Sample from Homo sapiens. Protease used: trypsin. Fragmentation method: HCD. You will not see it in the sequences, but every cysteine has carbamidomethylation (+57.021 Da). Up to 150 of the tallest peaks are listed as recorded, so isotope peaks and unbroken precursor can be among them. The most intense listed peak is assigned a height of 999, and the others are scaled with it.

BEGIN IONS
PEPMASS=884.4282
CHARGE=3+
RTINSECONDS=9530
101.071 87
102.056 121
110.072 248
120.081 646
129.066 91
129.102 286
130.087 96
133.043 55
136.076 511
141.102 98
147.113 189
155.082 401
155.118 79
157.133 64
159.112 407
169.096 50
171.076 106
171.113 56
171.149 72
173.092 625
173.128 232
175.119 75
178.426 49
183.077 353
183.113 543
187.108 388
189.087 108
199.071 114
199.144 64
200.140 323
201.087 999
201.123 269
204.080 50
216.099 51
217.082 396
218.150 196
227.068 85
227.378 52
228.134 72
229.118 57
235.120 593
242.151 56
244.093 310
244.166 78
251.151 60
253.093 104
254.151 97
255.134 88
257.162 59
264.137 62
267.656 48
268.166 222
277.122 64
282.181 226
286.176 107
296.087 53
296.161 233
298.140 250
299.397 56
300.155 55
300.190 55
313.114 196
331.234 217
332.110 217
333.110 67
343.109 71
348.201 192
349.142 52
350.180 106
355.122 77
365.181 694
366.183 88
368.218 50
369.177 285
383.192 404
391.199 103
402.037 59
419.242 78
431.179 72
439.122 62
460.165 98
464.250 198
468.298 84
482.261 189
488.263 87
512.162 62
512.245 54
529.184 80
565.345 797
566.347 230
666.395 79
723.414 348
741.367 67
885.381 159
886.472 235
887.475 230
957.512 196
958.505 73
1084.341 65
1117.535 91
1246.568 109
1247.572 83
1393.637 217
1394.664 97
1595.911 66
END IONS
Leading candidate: EALSVVSEDQSLFECAYGTPHLAK
Match confidence: 0.99
Modifications: only the fixed ones
Elemental formula: C116H179N29O40S
Matched intensity: 67%
Bond coverage: 13 of 23
Precursor neutral mass: 2650.263 Da
Residues whose order the peaks leave open: E1-A2, L3-L12
Fragment annotation:
mz,ion
201.087,b2
565.345,y5
120.081,immonium F
173.092,a2
235.120,internal PH
136.076,immonium Y
159.112,internal SV-CO
383.192,b4-H2O
217.082,internal SE
187.108,internal SV
183.077,b2-H2O
723.414,y7
200.140,y2-H2O
244.093,internal DQ
129.102,y1-H2O
201.123,y2-NH3
110.072,immonium H
886.472,y8
296.161,b3-H2O
887.475,y8 M+1
566.347,y5 M+1
282.181,internal LSV-H2O
331.234,y3
1393.637,y12
332.110,internal SED
218.150,y2
957.512,y9
348.201,internal PHL
482.261,b5-H2O
147.113,y1
102.056,a1
199.071,internal SE-H2O
1246.568,y11
189.087,internal SE-CO
286.176,a3
460.165,internal SEDQ
130.087,y1-NH3
1117.535,y10
101.071,immonium Q
468.298,y4
1247.572,y11 M+1
666.395,y6
419.242,internal PHLA
171.149,internal VV-CO
431.179,internal VSED
333.110,internal SED M+1
199.144,internal VV
251.151,internal HL
300.190,internal LSV
133.043,immonium C(cam)
216.099,internal QS
169.096,internal SV-H2O